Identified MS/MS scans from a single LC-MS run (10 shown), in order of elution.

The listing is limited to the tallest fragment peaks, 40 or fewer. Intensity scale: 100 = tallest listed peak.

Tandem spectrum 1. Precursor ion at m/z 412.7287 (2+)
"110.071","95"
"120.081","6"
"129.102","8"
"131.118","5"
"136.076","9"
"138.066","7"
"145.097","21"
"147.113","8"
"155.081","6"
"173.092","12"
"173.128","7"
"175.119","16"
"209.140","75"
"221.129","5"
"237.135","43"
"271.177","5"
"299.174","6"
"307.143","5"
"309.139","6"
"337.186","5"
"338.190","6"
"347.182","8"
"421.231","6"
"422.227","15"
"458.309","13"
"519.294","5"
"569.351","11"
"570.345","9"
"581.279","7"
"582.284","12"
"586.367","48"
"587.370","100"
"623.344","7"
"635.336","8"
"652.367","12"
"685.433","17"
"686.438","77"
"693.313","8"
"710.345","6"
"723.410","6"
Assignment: TAQYTIK, 0.90
Assignments: y1-H2O (129.10) | immonium Y (136.08) | a2 (145.10) | y1 (147.11) | b2-H2O (155.08) | b2 (173.09) | y5-NH3 (635.34) | y5 (652.37) | y6 (723.41)

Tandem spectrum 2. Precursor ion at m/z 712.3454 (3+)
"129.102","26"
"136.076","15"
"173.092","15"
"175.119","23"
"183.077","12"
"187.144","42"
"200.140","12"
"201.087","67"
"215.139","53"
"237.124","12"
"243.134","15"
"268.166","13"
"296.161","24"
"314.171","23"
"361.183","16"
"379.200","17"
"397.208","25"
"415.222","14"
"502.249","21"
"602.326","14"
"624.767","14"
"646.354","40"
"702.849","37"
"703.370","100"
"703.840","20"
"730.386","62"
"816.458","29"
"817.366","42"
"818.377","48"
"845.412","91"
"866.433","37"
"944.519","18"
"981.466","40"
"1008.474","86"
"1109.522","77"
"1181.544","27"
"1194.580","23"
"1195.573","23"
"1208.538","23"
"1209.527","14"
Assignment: GFM[Oxidation]EIHSTSGQGAIGETLQR, 0.90
Assignments: y1 (175.12) | b12(2+) (624.77) | y5 (646.35) | y14(2+) (702.85) | y6 (703.37) | y7 (816.46) | y9 (944.52)
Likely interfering peptide: EALTYDGAQLGER [z=2] - b2 (201.09) | b3 (314.17) | y3 (361.18) | b4 (415.22) | y5 (602.33) | y7 (730.39) | y8 (845.41) | y9 (1008.47) | y10 (1109.52)

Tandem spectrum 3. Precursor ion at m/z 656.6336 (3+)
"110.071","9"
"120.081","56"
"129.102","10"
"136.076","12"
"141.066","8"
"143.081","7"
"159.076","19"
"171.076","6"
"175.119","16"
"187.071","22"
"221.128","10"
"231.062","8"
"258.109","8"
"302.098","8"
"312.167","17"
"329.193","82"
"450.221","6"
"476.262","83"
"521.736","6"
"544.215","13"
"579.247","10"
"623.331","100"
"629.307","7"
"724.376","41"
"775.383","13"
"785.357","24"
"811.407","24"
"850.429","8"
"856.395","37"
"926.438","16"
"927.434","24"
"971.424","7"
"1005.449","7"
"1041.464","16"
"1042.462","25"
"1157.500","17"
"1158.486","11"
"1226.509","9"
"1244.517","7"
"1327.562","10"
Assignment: GEGYHIQAADDSTFFPGR, 0.99
Assignments: immonium H (110.07) | immonium F (120.08) | immonium Y (136.08) | int(AA) (143.08) | a2 (159.08) | y1 (175.12) | b2 (187.07) | int(DD) (231.06) | int(AAD) (258.11) | int(ADD) (302.10) | y5(2+) (312.17) | y3 (329.19) | y4 (476.26) | b10(2+) (521.74) | b5 (544.22) | b11(2+) (579.25) | y5 (623.33) | y6 (724.38) | b7 (785.36) | y7 (811.41) | b8 (856.40) | y8 (926.44) | b9 (927.43) | y9 (1041.46) | b10 (1042.46) | b12-H2O (1226.51) | b12 (1244.52) | b13-H2O (1327.56)

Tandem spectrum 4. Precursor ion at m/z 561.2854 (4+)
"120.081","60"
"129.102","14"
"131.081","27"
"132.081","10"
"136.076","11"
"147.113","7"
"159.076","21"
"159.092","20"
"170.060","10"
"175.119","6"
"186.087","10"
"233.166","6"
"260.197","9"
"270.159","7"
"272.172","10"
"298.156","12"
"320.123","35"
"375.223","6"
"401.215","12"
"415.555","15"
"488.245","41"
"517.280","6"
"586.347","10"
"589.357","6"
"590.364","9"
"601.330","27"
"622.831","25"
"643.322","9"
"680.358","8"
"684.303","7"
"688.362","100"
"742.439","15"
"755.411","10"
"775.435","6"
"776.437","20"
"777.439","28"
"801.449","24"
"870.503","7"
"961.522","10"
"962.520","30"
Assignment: WKPPM[Oxidation]IDNPNYQGVWKPR, 0.90
Assignments: immonium Y (136.08) | immonium W (159.09) | y1 (175.12) | y2 (272.17) | b2-NH3 (298.16) | y10(3+) (415.56) | y8(2+) (517.28) | y4 (586.35) | y10(2+) (622.83) | y16(3+) (643.32) | int(PPM[Oxidation]IDN) (684.30) | y6 (742.44) | y7 (870.50)
Likely interfering peptide: GDFLSISPER [z=2] - b3 (320.12) | y3 (401.22) | y4 (488.25) | y5 (601.33) | y6 (688.36) | y7 (801.45)

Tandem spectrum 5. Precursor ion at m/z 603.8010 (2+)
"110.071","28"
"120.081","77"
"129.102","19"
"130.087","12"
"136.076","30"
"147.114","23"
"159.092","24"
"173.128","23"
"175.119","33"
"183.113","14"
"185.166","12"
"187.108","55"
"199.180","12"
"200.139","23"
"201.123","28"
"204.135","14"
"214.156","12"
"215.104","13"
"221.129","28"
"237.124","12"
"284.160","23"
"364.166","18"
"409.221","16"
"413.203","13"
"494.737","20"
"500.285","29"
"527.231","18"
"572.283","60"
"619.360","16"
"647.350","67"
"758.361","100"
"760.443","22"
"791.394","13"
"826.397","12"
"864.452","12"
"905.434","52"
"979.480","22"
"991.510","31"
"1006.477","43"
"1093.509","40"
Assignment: LSTFWYYAR, 0.99
Assignments: immonium F (120.08) | immonium Y (136.08) | immonium W (159.09) | a2 (173.13) | y1 (175.12) | b2-H2O (183.11) | b2 (201.12) | b3-H2O (284.16) | y3 (409.22) | y7-H2O(2+) (494.74) | y4 (572.28) | y5 (758.36) | y6 (905.43) | y7 (1006.48) | y8 (1093.51)

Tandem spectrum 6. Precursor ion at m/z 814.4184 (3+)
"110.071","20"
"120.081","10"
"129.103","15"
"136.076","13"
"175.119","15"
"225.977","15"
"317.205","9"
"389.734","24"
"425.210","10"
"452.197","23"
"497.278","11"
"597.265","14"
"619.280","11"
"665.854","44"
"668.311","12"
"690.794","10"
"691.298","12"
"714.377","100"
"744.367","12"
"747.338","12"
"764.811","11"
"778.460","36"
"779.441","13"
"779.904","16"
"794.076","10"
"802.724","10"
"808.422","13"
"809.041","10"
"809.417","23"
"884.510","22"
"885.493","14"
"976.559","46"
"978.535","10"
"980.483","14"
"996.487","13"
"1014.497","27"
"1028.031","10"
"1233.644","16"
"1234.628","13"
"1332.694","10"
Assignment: SM[Oxidation]SPSLQGPLPPPC[Carbamidomethyl]PTPLAPQPR, 0.90
Assignments: y1 (175.12) | y7(2+) (389.73) | int(PPPC[Carbamidomethyl]) (452.20) | b6 (619.28) | y12(2+) (665.85) | y13(2+) (714.38) | b7 (747.34) | y7 (778.46) | parent-H2O(3+) (808.42) | y9 (976.56) | b10-H2O (996.49) | b10 (1014.50) | y11 (1233.64)

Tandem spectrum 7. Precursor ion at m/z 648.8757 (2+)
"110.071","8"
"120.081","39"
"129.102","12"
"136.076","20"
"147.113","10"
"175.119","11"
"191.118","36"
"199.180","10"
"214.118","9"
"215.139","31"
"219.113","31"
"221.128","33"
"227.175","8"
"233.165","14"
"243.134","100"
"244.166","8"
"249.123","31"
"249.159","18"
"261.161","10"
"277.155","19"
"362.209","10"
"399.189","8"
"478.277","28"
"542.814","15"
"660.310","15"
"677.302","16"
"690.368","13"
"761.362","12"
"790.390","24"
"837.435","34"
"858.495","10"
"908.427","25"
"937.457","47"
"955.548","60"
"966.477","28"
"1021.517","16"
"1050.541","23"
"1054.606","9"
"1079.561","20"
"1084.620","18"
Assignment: IEVPSVDISLPK, 0.90
Assignments: y1-H2O (129.10) | y1 (147.11) | a2 (215.14) | b2 (243.13) | y2 (244.17) | int(PSVD) (399.19) | y9(2+) (478.28) | y8 (858.50) | y9 (955.55) | y10 (1054.61)

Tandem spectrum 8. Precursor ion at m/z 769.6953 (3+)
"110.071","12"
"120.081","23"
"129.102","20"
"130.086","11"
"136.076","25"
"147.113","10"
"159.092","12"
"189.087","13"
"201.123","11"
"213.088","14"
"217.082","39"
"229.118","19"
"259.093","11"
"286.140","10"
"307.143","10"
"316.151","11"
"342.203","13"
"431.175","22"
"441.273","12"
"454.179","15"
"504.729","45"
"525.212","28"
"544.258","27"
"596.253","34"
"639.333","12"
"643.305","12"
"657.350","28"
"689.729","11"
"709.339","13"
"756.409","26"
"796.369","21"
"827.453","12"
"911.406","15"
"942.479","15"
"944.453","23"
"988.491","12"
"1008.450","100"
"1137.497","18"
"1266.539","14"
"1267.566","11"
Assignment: SEVDILVADVEEPDSLAAM[Oxidation]C[Carbamidomethyl]K, 0.99
Assignments: y1-H2O (129.10) | y1-NH3 (130.09) | y1 (147.11) | a2 (189.09) | int(SL) (201.12) | int(PD) (213.09) | b2 (217.08) | int(EV) (229.12) | int(EE) (259.09) | int(VAD) (286.14) | y2 (307.14) | b3 (316.15) | int(DIL) (342.20) | b4 (431.18) | int(VDIL) (441.27) | y3 (454.18) | y9(2+) (504.73) | y4 (525.21) | b5 (544.26) | y5 (596.25) | b6-H2O (639.33) | b6 (657.35) | y6 (709.34) | b7 (756.41) | y7 (796.37) | b8 (827.45) | y8 (911.41) | b9 (942.48) | y9-CH4SO (944.45) | y9 (1008.45) | y10 (1137.50) | y11 (1266.54)

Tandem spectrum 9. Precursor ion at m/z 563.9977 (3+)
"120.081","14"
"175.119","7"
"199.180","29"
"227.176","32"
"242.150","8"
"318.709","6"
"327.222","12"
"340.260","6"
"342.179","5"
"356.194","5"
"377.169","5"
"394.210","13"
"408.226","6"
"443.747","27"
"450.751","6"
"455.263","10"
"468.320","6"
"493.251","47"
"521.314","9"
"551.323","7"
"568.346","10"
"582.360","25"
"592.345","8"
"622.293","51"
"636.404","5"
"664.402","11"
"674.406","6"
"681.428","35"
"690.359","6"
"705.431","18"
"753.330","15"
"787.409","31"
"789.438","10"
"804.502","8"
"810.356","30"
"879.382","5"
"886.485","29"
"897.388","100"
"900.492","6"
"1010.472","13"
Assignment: LPPNVLAVPDLVESVK, 0.90
Assignments: y8(2+) (443.75) | b5 (521.31) | y6 (674.41) | b7 (705.43) | y7 (789.44) | b8 (804.50) | y8 (886.49)
Likely interfering peptide: ILLQNVISGMEGNFR [z=3] - y1 (175.12) | b2 (227.18) | b3 (340.26) | b4 (468.32) | y4 (493.25) | b5 (582.36) | y5 (622.29) | b6 (681.43) | y7 (810.36) | y8 (897.39) | y9 (1010.47)

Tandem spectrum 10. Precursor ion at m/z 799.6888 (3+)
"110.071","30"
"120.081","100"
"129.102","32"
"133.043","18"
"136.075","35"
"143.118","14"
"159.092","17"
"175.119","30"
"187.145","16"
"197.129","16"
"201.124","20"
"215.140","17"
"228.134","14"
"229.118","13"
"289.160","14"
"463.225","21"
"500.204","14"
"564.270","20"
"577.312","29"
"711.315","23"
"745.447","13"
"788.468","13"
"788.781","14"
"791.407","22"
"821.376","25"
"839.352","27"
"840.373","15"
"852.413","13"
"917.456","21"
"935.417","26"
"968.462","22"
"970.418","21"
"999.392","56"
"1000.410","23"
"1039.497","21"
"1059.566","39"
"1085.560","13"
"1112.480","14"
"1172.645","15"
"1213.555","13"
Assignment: EGFC[Carbamidomethyl]FTEVLTTLC[Carbamidomethyl]QM[Oxidation]TSSNR, 0.90
Assignments: immonium F (120.08) | immonium C(cam) (133.04) | y1 (175.12) | y2 (289.16) | y4 (463.23) | y8(2+) (500.20) | y5 (564.27) | y6 (711.32) | y7 (839.35) | y8 (999.39) | y9 (1112.48)

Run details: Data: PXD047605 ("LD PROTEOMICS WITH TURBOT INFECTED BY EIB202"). The sample was taken from Scophthalmus maximus. Sample details: material: liver lipid droplets; time: 48 hours post-injection; treatment: PBS injection (control). Peptides were produced with trypsin as the protease. Fragmentation by HCD; spectra measured on Q Exactive HF.